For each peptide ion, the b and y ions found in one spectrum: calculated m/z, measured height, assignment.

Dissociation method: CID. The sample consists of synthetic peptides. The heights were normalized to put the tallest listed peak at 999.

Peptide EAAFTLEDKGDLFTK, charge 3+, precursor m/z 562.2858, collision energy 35
x=198.118 y=1 (y3(2+))
x=201.087 y=8 (b2)
x=248.160 y=8 (y2)
x=272.124 y=5 (b3)
x=340.684 y=9 (y6(2+))
x=395.229 y=26 (y3)
x=404.732 y=22 (y7(2+))
x=419.193 y=2 (b4)
x=462.245 y=67 (y8(2+))
x=503.248 y=32 (b9(2+))
x=508.313 y=30 (y4)
x=520.240 y=21 (b5)
x=526.767 y=242 (y9(2+))
x=531.759 y=12 (b10(2+))
x=583.309 y=354 (y10(2+))
x=589.272 y=3 (b11(2+))
x=623.340 y=39 (y5)
x=633.324 y=7 (b6)
x=633.832 y=999 (y11(2+))
x=645.814 y=2 (b12(2+))
x=680.361 y=103 (y6)
x=707.367 y=242 (y12(2+))
x=719.348 y=5 (b13(2+))
x=762.367 y=4 (b7)
x=778.404 y=9 (y14(2+))
x=808.456 y=3 (y7)
x=877.394 y=4 (b8)
x=923.483 y=6 (y8)
x=1062.510 y=1 (b10)
x=1165.610 y=1 (y10)

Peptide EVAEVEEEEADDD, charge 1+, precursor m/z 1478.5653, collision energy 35
x=429.198 y=27 (b4)
x=435.136 y=14 (y4)
x=528.266 y=40 (b5)
x=564.178 y=19 (y5)
x=657.309 y=148 (b6)
x=693.221 y=27 (y6)
x=786.352 y=349 (b7)
x=822.264 y=118 (y7)
x=915.394 y=662 (b8)
x=951.306 y=191 (y8)
x=1044.437 y=878 (b9)
x=1050.375 y=83 (y9)
x=1115.474 y=999 (b10)
x=1179.417 y=92 (y10)
x=1230.501 y=641 (b11)
x=1250.454 y=145 (y11)
x=1345.528 y=905 (b12)

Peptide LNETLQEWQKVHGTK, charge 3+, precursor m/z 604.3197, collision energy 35
x=221.624 y=1 (y4(2+))
x=228.134 y=88 (b2)
x=248.160 y=2 (y2)
x=271.158 y=1 (y5(2+))
x=305.182 y=18 (y3)
x=335.206 y=8 (y6(2+))
x=357.177 y=41 (b3)
x=399.235 y=6 (y7(2+))
x=442.241 y=34 (y4)
x=458.225 y=15 (b4)
x=492.275 y=39 (y8(2+))
x=541.309 y=14 (y5)
x=556.796 y=37 (y9(2+))
x=571.309 y=16 (b5)
x=620.825 y=133 (y10(2+))
x=635.825 y=1 (b10(2+))
x=669.404 y=21 (y6)
x=677.367 y=375 (y11(2+))
x=685.359 y=2 (b11(2+))
x=699.367 y=7 (b6)
x=727.891 y=458 (y12(2+))
x=753.889 y=16 (b12(2+))
x=782.399 y=7 (b13(2+))
x=792.412 y=999 (y13(2+))
x=797.463 y=10 (y7)
x=828.410 y=4 (b7)
x=832.923 y=39 (b14(2+))
x=849.434 y=398 (y14(2+))
x=983.542 y=5 (y8)
x=1014.489 y=2 (b8)
x=1112.585 y=2 (y9)
x=1142.548 y=4 (b9)
x=1240.643 y=1 (y10)
x=1270.643 y=1 (b10)
x=1353.727 y=1 (y11)
x=1369.711 y=1 (b11)